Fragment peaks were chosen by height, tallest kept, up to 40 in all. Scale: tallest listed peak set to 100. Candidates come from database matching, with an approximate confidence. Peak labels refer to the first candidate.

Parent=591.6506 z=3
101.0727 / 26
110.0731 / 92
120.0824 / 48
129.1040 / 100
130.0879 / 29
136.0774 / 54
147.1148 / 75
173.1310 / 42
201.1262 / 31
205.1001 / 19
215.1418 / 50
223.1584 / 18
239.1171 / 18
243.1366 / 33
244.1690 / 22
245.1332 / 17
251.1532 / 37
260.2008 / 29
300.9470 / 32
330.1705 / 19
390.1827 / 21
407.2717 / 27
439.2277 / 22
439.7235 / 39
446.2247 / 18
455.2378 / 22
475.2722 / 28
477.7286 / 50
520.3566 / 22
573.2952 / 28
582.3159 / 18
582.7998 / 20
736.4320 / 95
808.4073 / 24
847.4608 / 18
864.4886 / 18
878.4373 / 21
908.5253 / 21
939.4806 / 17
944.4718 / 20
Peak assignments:
ion	m/z
y1	147.1148
y2	260.2008
y3	407.2717
y4	520.3566
y6	736.4320
y7	864.4886
b7	808.4073
y1-H2O	129.1040
y1-NH3	130.0879
y7-NH3	847.4608
b8-H2O 2+	446.2247
int(SEI)	330.1705
Q immonium	101.0727
H immonium	110.0731
F immonium	120.0824
Proposed peptide: VSLHQENTQSEIFLK [confident]
Theoretical neutral mass: 1771.9105 Da; Intensity explained: 48%; Backbone bonds with an ion: 7 of 14; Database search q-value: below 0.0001; Source protein: Segregation and condensation protein A (scpA, A0A9Q3XUP4); Observed mass: 1771.930 Da; Order not fixed by the main ion series: V1-N7, S10-E11

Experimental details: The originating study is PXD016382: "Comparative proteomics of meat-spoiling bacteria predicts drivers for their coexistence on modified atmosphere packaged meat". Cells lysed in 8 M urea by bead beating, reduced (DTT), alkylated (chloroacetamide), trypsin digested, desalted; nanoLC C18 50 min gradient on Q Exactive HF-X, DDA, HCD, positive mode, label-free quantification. Experimental condition: material: bacterial cells; medium: meat simulation medium; time: exponential growth phase. Enzyme: trypsin. MS/MS on Q Exactive HF-X, fragmentation by HCD.